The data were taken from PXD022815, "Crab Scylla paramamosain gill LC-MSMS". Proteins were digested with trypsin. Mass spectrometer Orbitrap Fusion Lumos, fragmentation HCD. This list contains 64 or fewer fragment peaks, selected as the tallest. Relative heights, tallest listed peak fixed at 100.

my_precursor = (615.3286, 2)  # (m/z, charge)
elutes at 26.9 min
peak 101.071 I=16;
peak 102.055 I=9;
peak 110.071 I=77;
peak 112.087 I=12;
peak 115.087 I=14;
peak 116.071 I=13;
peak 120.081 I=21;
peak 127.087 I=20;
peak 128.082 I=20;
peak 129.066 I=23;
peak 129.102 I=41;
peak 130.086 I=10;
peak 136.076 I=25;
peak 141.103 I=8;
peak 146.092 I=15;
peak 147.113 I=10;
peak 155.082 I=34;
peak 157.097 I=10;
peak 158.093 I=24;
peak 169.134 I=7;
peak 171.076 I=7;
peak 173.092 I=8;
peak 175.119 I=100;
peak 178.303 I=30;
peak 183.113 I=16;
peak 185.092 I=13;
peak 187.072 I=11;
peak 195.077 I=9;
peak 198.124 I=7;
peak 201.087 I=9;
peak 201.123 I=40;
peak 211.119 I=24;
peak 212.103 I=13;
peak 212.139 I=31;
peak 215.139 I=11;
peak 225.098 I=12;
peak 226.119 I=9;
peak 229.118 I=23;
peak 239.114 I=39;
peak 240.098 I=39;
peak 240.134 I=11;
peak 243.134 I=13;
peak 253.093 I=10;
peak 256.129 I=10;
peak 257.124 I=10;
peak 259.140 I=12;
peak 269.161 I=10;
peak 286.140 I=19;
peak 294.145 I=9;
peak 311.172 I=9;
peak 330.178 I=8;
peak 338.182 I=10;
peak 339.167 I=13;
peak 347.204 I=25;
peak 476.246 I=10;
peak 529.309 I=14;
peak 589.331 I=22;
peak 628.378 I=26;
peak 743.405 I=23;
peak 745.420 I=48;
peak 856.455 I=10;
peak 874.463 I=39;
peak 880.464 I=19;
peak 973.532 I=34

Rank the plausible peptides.
#1 QQVEGVLEATR: 99%

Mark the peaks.
y1 (175.12) | y7 (745.42) | y8 (874.46) | b2-17 (240.10) | b2-18 (239.11) | y9 (973.53) | y3 (347.20) | y1-17 (158.09) | y5 (589.33) | internal VEG (286.14) | a1 (101.07) | b3-17 (339.17) | y2-17 (259.14) | imm R-17 (112.09) | b2 (257.12) | y8-18 (856.46) | y4 (476.25) | b3-18 (338.18) | imm E (102.06) | y3-17 (330.18)

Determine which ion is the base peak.
The ion observed at m/z 175.119 is y1. It represents the last residue (R), charge 1+.

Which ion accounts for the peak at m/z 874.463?
The ion observed at m/z 874.463 is y8. It represents the last 8 residues (EGVLEATR), charge 1+.